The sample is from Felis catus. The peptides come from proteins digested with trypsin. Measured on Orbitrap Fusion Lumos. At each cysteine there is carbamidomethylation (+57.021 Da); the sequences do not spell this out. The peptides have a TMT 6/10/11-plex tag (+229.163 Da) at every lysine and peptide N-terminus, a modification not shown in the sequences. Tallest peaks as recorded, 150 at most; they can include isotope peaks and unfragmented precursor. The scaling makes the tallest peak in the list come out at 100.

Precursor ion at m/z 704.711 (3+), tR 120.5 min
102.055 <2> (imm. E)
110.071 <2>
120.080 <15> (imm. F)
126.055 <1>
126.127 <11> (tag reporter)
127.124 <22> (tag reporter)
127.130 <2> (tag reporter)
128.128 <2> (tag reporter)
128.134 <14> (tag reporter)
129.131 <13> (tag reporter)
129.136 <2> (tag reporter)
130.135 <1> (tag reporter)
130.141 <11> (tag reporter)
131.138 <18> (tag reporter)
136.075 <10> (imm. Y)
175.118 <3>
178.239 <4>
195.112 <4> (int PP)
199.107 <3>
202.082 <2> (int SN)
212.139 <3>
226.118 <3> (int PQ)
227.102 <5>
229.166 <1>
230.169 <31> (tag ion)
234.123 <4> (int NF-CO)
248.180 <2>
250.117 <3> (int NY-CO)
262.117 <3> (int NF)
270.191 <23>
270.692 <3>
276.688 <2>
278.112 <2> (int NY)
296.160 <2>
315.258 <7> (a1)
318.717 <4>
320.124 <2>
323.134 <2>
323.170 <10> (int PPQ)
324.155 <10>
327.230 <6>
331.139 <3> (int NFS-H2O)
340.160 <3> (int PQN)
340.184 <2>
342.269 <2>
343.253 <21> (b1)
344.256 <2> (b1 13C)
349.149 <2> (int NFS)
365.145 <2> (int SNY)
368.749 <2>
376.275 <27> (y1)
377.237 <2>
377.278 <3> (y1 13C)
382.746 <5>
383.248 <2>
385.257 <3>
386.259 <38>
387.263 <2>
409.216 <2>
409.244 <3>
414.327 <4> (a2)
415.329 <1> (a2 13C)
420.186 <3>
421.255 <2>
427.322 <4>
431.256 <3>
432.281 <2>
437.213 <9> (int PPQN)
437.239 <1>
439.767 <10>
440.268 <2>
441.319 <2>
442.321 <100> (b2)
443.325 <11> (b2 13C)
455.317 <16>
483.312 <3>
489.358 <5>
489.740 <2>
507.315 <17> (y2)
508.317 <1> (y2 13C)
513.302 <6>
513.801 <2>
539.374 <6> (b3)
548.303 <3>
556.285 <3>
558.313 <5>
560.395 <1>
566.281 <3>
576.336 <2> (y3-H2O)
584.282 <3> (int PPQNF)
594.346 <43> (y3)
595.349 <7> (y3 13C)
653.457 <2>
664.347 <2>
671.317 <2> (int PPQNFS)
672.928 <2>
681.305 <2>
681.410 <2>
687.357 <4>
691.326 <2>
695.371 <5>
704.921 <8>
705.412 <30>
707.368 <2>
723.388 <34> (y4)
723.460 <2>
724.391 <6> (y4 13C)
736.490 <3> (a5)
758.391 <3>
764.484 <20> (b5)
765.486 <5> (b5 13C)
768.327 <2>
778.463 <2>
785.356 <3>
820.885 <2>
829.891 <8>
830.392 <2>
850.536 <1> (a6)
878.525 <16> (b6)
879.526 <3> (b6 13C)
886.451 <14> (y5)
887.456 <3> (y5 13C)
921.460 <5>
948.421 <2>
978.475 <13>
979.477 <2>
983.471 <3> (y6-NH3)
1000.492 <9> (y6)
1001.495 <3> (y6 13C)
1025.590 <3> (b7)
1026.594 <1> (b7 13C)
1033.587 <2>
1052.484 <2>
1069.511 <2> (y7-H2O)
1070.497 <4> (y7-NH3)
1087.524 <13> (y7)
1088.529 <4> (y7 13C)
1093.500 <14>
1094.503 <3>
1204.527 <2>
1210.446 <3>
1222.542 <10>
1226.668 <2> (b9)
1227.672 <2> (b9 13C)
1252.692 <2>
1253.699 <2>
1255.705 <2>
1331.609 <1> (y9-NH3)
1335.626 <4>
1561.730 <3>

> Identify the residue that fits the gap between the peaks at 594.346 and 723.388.
The step is 129.042; glutamate (E) has residue mass 129.043 and matches it.

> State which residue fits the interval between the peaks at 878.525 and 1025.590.
The gap is 147.065, which matches phenylalanine (F), residue mass 147.068.

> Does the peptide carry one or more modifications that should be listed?
No, none.

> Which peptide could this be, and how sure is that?
1) IVPPQNFSNYESMK, probability 0.99

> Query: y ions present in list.
y1, y2, y3, y4, y5, y6 and y7.